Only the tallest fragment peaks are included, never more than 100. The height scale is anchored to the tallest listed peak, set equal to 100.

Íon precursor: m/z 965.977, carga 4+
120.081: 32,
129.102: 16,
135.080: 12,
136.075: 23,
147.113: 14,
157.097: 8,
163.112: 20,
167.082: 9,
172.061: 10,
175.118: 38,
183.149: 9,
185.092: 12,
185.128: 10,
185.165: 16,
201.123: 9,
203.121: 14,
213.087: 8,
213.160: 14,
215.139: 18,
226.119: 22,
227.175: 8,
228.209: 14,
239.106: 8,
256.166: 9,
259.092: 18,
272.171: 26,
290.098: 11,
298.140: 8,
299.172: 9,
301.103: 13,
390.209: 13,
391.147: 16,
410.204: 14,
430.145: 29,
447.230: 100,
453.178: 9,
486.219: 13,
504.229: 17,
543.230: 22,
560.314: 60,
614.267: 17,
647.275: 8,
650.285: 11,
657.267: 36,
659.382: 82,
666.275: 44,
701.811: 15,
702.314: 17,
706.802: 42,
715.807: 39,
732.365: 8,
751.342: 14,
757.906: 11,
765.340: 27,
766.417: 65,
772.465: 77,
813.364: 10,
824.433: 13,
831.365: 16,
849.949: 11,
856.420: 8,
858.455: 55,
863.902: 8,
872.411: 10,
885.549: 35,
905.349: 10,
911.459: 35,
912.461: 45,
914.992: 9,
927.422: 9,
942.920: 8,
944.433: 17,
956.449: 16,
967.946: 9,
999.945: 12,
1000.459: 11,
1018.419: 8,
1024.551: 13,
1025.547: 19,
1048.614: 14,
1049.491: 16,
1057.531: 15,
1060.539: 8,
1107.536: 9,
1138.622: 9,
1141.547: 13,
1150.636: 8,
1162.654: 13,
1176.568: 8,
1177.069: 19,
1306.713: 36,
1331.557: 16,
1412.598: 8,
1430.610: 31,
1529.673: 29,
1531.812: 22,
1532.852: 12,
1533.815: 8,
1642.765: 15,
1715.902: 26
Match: VMDMLHSM[+15.9949]GPDTVVITSSDLPSPQGSNYLIVLGSQR 45%; alternatively VMDM[+15.9949]LHSMGPDTVVITSSDLPSPQGSNYLIVLGSQR 30%; alternatively VM[+15.9949]DMLHSMGPDTVVITSSDLPSPQGSNYLIVLGSQR 20%
Source protein: Pyridoxal kinase (PDXK, O00764); Observed mass: 3859.879 Da
Explained peaks, assuming the first: 136.075 is imm(Y), 157.097 is int. PS-CO, 167.082 is int. PS-H2O, 175.118 is y1, 185.092 is int. PS, 185.165 is int. VI-CO, 201.123 is int. TV, 203.121 is a2, 213.087 is int. PD, 213.160 is int. VI, 215.139 is int. IT, 226.119 is int. PQ, 227.175 is int. LI, 290.098 is int. SSD, 390.209 is y3, 391.147 is int. TSSD, 410.204 is int. PSPQ, 447.230 is y4, 560.314 is y5, 647.275 is int. PQGSNY, 657.267 is b12-H2O^2, 659.382 is y6, 666.275 is b12^2, 706.802 is b13-H2O^2, 715.807 is b13^2, 757.906 is y14-NH3^2, 765.340 is b14^2, 766.417 is y14^2, 772.465 is y7, 849.949 is y16-NH3^2, 858.455 is y16^2, 872.411 is b16^2, 885.549 is y8, 914.992 is y17^2, 1018.419 is b9, 1048.614 is y9, 1162.654 is y10, 1306.713 is y12, 1412.598 is b13-H2O, 1430.610 is b13, 1529.673 is b14, 1531.812 is y14, 1642.765 is b15, 1715.902 is y16

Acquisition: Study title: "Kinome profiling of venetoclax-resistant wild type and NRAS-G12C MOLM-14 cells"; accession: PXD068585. Sample organism: Homo sapiens. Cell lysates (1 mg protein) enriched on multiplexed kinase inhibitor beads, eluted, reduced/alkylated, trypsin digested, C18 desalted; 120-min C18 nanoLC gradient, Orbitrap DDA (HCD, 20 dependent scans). The sample: strain: MOLM-14; material: cells; genotype: NRAS G12C; extract: multiplexed kinase inhibitor bead enrichment. For digestion, trypsin was used. Instrument = Q Exactive HF; fragmentation = HCD.